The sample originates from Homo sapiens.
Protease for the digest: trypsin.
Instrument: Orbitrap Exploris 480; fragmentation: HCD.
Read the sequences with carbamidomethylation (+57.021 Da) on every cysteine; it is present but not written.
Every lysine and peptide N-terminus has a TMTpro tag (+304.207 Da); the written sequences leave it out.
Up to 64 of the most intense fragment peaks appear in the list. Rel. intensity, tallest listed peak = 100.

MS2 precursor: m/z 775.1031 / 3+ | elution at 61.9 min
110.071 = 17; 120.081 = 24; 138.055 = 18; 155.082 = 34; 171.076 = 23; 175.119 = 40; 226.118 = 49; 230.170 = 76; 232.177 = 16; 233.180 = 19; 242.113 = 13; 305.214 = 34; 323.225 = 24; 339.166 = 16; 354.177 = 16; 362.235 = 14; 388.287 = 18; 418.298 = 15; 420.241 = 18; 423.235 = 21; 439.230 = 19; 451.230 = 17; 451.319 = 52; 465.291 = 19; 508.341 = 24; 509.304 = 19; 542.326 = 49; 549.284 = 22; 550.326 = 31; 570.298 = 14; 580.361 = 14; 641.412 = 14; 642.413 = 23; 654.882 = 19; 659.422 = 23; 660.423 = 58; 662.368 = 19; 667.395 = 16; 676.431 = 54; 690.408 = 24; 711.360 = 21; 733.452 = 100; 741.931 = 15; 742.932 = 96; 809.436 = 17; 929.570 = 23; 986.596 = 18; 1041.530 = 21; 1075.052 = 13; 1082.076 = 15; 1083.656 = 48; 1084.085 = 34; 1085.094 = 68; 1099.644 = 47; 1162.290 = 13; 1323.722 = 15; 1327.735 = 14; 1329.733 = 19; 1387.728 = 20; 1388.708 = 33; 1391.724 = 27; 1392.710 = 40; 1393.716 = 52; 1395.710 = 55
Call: DEIFAQSKESEK
Assignment confidence: 90%
Next best: none
PTMs: only the fixed ones; Formula: C84[13C]21H170N18[15N]6O33; Monoisotopic mass: 2322.2889 Da; Error: -0.6 ppm; Bond coverage: 7 of 11; Protein: Myosin-10 (MYH10, P35580); Position in protein: 1669-1680; Species: Homo sapiens; Measured neutral mass: 2322.287 Da
Peak identities: 120.081: imm. F, 305.214: whole tag, 420.241: b1, 451.319: y1, 549.284: b2, 580.361: y2, 662.368: b3, 667.395: y3, 809.436: b4